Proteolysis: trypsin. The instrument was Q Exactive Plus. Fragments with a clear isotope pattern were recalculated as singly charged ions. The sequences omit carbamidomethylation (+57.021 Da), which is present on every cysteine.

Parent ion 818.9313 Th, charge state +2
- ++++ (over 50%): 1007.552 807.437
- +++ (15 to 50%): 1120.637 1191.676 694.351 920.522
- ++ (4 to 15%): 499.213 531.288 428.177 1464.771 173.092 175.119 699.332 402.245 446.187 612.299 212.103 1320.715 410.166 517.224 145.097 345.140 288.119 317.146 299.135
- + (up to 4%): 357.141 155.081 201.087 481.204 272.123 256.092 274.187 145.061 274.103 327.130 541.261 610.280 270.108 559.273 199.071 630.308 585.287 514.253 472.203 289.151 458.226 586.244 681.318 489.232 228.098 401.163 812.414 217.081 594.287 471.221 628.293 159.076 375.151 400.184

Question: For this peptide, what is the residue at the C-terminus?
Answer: R (arginine).

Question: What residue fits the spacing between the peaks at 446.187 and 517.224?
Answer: Gap of 71.037 observed, consistent with residue mass 71.037 for alanine (A).

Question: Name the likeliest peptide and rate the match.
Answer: ATGSEALSIIYEQVR
Posterior probability: 99%

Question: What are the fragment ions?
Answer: y1 (175.119), y2 (274.187), y3 (402.245), y4 (531.288), y5 (694.351), y6 (807.437), y7 (920.522), y8 (1007.552), y9 (1120.637), y10 (1191.676), y11 (1320.715), y13 (1464.771), b2 (173.092), b4 (317.146), b5 (446.187), b6 (517.224), b7 (630.308), b2-H2O (155.081), b3-H2O (212.103), b4-H2O (299.135), b5-H2O (428.177), b6-H2O (499.213), b7-H2O (612.299), b8-H2O (699.332), b9-H2O (812.414), a2 (145.097), a4 (289.151), a6 (489.232), internal GS (145.061), internal TG (159.076), internal SE-H2O (199.071), internal EA (201.087), internal SE (217.081), internal GSE-H2O (256.092), internal SEA-H2O (270.108), internal GSE (274.103), internal SEA (288.119), internal GSEA (345.140), internal TGSE (375.151)

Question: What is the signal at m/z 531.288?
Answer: m/z 531.288 is due to y4, that is, the last 4 residues (EQVR), charge 1+.

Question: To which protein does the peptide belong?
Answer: UPF0201 protein NVIE_025110 (NVIE_025110, A0A060HNQ6), residues 52 to 66.